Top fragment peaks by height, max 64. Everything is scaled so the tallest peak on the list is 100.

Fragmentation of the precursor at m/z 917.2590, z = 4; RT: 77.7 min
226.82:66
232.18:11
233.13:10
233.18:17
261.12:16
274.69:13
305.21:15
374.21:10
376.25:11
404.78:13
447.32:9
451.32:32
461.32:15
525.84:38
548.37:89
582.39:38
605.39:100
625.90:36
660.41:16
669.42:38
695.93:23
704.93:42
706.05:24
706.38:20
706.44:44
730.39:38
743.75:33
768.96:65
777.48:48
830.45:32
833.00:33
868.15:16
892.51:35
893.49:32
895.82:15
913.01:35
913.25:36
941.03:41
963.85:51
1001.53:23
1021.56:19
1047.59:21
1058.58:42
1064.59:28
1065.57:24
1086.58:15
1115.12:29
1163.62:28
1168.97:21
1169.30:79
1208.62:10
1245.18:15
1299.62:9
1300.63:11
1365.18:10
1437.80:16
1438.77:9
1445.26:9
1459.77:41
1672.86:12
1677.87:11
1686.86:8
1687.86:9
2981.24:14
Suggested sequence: unassigned
Measured neutral mass: 3665.007 Da

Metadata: Enzyme: trypsin. The mass spectrometer used for acquisition was Orbitrap Fusion Lumos.